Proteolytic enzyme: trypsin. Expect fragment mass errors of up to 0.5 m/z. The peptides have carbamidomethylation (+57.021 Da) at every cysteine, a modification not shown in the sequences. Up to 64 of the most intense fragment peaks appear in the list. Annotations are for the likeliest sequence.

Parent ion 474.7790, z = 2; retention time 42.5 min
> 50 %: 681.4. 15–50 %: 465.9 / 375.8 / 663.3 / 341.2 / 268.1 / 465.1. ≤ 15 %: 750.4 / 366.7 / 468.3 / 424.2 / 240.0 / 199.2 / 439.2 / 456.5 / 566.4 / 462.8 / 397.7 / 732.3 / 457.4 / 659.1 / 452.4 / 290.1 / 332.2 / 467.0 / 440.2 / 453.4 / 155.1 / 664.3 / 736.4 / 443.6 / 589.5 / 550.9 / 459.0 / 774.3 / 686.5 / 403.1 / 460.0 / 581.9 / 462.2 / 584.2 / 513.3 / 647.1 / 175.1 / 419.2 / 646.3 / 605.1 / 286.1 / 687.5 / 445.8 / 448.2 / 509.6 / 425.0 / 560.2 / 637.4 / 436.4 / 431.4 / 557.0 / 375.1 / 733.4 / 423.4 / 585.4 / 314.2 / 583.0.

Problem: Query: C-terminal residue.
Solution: The residue is lysine (K).

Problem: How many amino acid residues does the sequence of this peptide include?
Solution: It has 10 residues.

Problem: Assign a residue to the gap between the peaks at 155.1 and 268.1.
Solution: The separation is 113.0, consistent with leucine or isoleucine (L/I) at residue mass 113.1.

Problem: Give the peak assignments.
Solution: 513.3 -> y5, 584.2 -> y6 +A, 681.4 -> y7 +P, 341.2 -> y7^2, 155.1 -> b2 +GP, 268.1 -> b3 +I, 436.4 -> b5 +PA, 566.4 -> y6-18, 663.3 -> y7-18, 465.9 -> precursor-18^2

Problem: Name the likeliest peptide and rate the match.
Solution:
  GPIPAPPATK	high, 95%

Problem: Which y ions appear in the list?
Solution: y5, y6 and y7.

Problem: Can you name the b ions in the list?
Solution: b2, b3 and b5.

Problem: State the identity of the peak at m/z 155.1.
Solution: m/z 155.1 is assigned as b2, that is, the first 2 residues (GP), charge 1+.